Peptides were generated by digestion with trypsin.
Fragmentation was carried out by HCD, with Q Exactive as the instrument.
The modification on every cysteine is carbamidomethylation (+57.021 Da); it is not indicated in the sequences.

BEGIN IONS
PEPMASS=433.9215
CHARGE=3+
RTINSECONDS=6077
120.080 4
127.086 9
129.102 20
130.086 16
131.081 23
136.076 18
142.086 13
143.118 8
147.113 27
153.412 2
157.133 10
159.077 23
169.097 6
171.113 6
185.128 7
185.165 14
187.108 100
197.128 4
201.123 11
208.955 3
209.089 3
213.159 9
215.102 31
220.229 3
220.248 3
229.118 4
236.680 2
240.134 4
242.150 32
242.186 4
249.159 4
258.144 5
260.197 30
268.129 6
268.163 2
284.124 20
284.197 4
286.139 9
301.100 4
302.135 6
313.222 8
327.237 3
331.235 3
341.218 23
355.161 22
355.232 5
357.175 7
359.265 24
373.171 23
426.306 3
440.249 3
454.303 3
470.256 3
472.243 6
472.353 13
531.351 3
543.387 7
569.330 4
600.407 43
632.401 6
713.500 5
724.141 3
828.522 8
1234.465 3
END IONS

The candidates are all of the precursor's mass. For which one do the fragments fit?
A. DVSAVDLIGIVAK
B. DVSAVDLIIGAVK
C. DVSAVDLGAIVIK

C = DVSAVDLGAIVIK. Per candidate, the matched b and y ions number 8 for A, 8 for B and 13 for C.

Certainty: secure, 99%
Peaks accounted for: 187.108 a2+; 600.407 y6+; 242.150 int. LGA; 215.102 b2+; 260.197 y2+; 147.113 y1+; 359.265 y3+; 373.171 b4+; 341.218 int. GAIV; 131.081 int. SA-CO; 159.077 int. SA; 355.161 b4-H2O+; 284.124 b3-H2O+; 129.102 y1-H2O+; 130.086 y1-NH3+; 185.165 int. IV-CO; 472.353 y4+; 201.123 int. DL-CO; 157.133 int. AI-CO; 286.139 int. AVD; 213.159 int. IV; 828.522 y8+; 143.118 int. AV-CO; 185.128 int. AI; 543.387 y5+; 357.175 int. DLGA; 302.135 b3+; 171.113 int. AV; 472.243 b5+; 258.144 int. VSA; 355.232 int. LGAI; 713.500 y7+; 229.118 int. DL; 240.134 int. VSA-H2O; 284.197 int. AIV; 242.186 y2-H2O+; 236.680 y4++